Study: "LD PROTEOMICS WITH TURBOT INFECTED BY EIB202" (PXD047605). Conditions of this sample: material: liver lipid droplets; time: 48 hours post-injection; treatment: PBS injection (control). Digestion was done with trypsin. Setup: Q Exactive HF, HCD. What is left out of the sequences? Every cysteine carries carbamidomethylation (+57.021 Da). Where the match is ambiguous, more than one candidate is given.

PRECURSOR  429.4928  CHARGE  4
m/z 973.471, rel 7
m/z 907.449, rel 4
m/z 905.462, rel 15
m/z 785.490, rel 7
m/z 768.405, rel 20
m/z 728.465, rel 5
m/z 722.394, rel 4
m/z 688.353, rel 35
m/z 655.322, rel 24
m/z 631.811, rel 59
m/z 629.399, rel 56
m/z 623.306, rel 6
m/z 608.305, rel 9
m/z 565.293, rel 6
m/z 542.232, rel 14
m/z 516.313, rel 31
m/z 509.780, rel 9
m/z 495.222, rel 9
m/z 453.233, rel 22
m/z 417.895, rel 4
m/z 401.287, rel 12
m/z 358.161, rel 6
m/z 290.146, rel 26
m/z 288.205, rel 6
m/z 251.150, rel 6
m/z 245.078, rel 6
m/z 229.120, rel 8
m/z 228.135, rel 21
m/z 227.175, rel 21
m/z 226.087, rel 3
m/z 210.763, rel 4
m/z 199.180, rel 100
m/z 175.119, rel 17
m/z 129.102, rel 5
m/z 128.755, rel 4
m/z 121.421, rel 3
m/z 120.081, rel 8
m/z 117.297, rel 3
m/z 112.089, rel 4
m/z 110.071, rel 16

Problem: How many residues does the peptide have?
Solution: 14 residues in total.

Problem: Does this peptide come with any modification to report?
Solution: No modifications to list.

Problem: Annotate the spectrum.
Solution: 175.119 is y1; 290.146 is y2; 542.232 is y4; 655.322 is y5; 768.405 is y6; 905.462 is y7; 453.233 is y7++; 509.780 is y8++; 631.811 is y10++; 688.353 is y11++; 227.175 is b2; 565.293 is y9-H2O++; 623.306 is y10-NH3++; 199.180 is a2; 229.120 is internal-ID; 245.078 is internal-DE; 251.150 is internal-IH; 358.161 is internal-IDE; 495.222 is internal-DEIH; 110.071 is Imm-H; 112.089 is Imm-R-NH3

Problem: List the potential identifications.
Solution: LIIIDEIHLLHDDR, probability 0.99

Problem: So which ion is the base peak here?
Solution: m/z 199.180: a2, the first 2 residues (LI), charge 1+, minus CO.

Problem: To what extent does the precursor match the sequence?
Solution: Calc. m/z 429.4926, error +0.4 ppm.

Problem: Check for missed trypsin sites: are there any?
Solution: No missed cleavages.

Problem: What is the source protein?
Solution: Activating signal cointegrator 1 complex subunit 3 (SMAX5B_011043, A0A2U9BRE9), residues 609 to 622; it is shared, with other genes numbering 1.